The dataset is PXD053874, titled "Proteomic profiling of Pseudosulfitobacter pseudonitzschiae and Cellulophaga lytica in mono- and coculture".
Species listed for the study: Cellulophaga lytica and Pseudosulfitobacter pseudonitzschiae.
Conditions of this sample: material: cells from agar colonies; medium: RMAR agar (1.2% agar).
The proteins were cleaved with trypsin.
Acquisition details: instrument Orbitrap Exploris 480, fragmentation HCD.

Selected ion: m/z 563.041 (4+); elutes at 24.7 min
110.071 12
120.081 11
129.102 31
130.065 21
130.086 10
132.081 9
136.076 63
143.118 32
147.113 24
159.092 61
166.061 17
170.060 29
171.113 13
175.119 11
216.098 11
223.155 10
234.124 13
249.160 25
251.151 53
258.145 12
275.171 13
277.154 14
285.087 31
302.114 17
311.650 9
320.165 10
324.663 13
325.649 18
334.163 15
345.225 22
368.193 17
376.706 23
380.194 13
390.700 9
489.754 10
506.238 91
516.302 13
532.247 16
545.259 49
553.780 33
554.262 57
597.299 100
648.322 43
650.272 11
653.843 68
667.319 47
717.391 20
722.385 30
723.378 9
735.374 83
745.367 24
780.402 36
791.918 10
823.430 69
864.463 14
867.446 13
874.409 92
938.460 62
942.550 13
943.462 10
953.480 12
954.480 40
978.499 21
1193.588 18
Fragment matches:
y1 175.12
y3 345.23
y6 717.39
y7 864.46
y8 978.50
y8²⁺ 489.75
y9²⁺ 553.78
y10 1193.59
y10²⁺ 597.30
y11²⁺ 653.84
y12²⁺ 735.37
y13²⁺ 791.92
b6 667.32
b6²⁺ 334.16
b7 780.40
b7²⁺ 390.70
b8 943.46
b6-NH3²⁺ 325.65
imm(H) 110.07
imm(F) 120.08
imm(Y) 136.08
Peptide: KHSENALYLSQNFEKDGLR
Chance of being right: 0.99
Other possibilities: nothing close
Formula: C98H153N29O32; Calculated mass: 2248.1236 Da; Intensity explained: 35%; Bonds covered: 10 of 18; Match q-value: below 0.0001; Protein: Cystathionine gamma-lyase (Celly_3025, F0RCW0); Protein positions: 263-281; Protein's organism: Cellulophaga lytica; Neutral mass: 2248.135 Da; Order taken from the database: K1-A6, E14-D16, G17-L18